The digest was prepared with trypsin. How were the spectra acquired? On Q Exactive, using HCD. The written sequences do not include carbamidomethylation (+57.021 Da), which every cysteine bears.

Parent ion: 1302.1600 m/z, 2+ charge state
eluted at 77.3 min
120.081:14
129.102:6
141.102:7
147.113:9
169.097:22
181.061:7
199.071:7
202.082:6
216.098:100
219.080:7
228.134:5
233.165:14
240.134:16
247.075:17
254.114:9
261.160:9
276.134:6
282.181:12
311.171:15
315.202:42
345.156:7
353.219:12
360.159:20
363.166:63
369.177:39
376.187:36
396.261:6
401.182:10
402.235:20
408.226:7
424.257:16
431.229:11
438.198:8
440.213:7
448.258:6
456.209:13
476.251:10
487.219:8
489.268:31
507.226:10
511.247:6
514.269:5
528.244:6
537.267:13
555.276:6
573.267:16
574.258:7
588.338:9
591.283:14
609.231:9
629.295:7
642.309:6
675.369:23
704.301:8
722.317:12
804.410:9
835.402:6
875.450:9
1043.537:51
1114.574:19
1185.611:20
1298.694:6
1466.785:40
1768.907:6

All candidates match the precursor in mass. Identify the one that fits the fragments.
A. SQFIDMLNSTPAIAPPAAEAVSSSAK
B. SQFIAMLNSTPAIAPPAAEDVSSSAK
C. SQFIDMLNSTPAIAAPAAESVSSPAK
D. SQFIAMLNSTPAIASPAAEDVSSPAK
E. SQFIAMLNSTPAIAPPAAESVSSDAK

Choice C (SQFIDMLNSTPAIAAPAAESVSSPAK). The counts of b and y ions that match are 12 for A, 4 for B, 20 for C, 8 for D and 4 for E.

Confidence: 0.99
Interpreted peaks:
120.081	immonium F
129.102	y1-H2O
141.102	internal-PA-CO
147.113	y1
169.097	internal-PA
199.071	b2-NH3
202.082	internal-NS
216.098	b2
219.080	internal-DM-CO
228.134	internal-LN
233.165	internal-FI-CO
240.134	internal-AAP
247.075	internal-DM
261.160	internal-FI
276.134	internal-QF
282.181	internal-PAI
311.171	internal-AAPA
315.202	y3
345.156	b3-H2O
353.219	internal-PAIA
360.159	internal-IDM
363.166	b3
369.177	internal-PAAE
376.187	internal-FID
402.235	y4
424.257	internal-PAIAA
448.258	a4
456.209	internal-PAAES
476.251	b4
489.268	y5
507.226	internal-FIDM
555.276	internal-PAAESV
573.267	b5-H2O
588.338	y6
591.283	b5
675.369	y7
704.301	b6-H2O
722.317	b6
804.410	y8
835.402	b7
875.450	y9
1043.537	y11
1114.574	y12
1185.611	y13
1298.694	y14
1466.785	y16
1768.907	y19